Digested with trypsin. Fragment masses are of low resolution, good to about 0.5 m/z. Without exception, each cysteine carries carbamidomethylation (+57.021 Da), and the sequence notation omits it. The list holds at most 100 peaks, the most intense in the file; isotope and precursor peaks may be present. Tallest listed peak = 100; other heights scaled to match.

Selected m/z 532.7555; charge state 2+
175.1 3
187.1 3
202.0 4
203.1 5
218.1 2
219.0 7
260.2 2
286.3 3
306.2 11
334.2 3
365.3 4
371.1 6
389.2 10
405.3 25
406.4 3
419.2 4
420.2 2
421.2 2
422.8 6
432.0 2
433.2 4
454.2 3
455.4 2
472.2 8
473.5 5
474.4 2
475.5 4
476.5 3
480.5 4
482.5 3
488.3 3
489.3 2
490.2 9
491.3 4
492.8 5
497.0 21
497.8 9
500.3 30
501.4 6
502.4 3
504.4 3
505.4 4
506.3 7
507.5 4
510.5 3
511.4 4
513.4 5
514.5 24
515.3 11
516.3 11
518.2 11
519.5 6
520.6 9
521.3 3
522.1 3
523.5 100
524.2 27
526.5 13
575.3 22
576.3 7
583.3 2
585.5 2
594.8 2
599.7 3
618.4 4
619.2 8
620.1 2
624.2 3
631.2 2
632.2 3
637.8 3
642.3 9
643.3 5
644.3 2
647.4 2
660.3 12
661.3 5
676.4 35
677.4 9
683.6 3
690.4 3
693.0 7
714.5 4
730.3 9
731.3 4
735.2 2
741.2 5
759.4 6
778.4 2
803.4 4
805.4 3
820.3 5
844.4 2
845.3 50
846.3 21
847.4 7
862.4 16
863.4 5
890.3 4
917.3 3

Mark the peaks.
b2 at 203.1 | y2 at 306.2 | b4-H2O at 371.1 | b4 at 389.2 | y3 at 405.3 | y3 M+1 at 406.4 | b5-H2O at 472.2 | b5 at 490.2 | b5 M+1 at 491.3 | y4-H2O at 500.3 | y4-H2O M+1 at 501.4 | y4 at 518.2 | p-H2O 2+ at 523.5 | y5 at 575.3 | y5 M+1 at 576.3 | b7-H2O at 642.3 | b7-H2O M+1 at 643.3 | b7 at 660.3 | b7 M+1 at 661.3 | y6 at 676.4 | y6 M+1 at 677.4 | b8 at 759.4 | y7 at 805.4 | y8-H2O at 844.4 | y8-NH3 at 845.3 | y8-NH3 M+1 at 846.3 | y8 at 862.4 | y8 M+1 at 863.4 | b9 at 890.3

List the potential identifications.
- SDGETGIVMR (99%)